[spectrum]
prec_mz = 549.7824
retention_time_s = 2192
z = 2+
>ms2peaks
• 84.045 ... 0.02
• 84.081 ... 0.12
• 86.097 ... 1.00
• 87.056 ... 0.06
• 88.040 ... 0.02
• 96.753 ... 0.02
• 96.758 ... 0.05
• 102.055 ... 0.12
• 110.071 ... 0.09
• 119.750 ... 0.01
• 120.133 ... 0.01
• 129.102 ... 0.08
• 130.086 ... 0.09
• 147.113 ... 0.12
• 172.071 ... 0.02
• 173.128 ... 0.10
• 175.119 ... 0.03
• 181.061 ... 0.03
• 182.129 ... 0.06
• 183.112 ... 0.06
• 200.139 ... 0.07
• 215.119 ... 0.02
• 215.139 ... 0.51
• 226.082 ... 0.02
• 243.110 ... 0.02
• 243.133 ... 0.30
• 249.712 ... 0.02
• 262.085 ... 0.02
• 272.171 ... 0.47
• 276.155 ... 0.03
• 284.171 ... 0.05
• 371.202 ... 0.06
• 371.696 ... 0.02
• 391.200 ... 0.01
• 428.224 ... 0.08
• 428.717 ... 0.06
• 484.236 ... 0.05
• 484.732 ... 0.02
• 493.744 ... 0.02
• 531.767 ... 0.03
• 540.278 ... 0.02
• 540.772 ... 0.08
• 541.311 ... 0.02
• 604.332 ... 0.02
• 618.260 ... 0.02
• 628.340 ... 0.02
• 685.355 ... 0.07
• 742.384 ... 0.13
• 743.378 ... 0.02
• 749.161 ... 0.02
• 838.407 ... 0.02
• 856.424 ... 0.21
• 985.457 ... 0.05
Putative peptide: IENGGSLGSHK
Confidence: 0.99
Modified residues: none
Precursor mass error: +3.4 ppm
Intensity explained: 74%
Backbone bonds with an ion: 10 of 10
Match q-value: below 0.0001
Order not fixed by the main ion series: none
Fragment matches: y1 147.113 | y2 284.171 | y3 371.202 | y4 428.224 | y5 541.311 | y6 628.340 | y7 685.355 | y8 742.384 | y8++ 371.696 | y9 856.424 | y9++ 428.717 | y10 985.457 | b2 243.133 | y1-H2O 129.102 | y1-NH3 130.086 | y9-H2O 838.407 | y10-H2O++ 484.236 | y10-NH3++ 484.732 | a2 215.139 | precursor-H2O++ 540.772 | NG internal 172.071 | E-H2O immonium 84.045 | K-NH3 immonium 84.081 | L/I immonium 86.097 | N immonium 87.056 | E immonium 102.055 | H immonium 110.071

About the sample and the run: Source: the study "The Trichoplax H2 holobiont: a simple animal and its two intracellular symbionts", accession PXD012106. Sample from Trichoplax sp. H2. FASP digestion of pooled Trichoplax (10 or 30 animals), 0.8-3 ug peptide, nanoLC 75 cm C18 column with 460 min gradient, Q Exactive Plus. Experimental condition: material: whole animals. Proteins were proteolysed with trypsin. The data were collected using HCD fragmentation.